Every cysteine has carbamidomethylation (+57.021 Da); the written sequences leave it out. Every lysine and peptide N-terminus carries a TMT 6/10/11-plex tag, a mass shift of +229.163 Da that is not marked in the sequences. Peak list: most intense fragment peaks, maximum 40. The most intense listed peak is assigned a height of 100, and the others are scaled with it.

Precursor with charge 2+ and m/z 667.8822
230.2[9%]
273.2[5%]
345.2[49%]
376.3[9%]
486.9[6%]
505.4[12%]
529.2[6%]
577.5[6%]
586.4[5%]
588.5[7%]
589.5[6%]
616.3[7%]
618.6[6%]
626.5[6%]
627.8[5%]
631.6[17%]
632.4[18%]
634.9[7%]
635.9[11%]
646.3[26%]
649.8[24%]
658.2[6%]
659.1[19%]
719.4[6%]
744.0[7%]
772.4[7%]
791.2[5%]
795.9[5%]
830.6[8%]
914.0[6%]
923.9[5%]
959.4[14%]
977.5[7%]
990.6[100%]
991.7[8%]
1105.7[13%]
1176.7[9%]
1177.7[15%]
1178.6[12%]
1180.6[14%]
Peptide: DPSSTLEK - very strong, 99%
Mods: only the fixed ones
Elemental formula: C52[13C]8H101N11[15N]2O20
Precursor error: +0.3 ppm
Explained intensity: 49%
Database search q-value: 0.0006
From protein: Histone-lysine N-methyltransferase, H3 lysine-79 specific (DOT1L, Q8TEK3)
Residues: 909-916
Taxon: Homo sapiens
Order not fixed by the main ion series: P2-S3
Fragment ions: b1 = 345.2, y1 = 376.3, y7-H2O(2+) = 486.9, y2 = 505.4, b3 = 529.2, b4 = 616.3, y3 = 618.6, p-H2O(2+) = 659.1, y4 = 719.4, b6 = 830.6, b7 = 959.4, y7 = 990.6, y7 isotope = 991.7

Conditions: The sample was prepared from Homo sapiens. Enzyme used for proteolysis: trypsin. Acquired on Orbitrap Fusion Lumos with CID. MS2 resolution: low (0.5 m/z tolerance).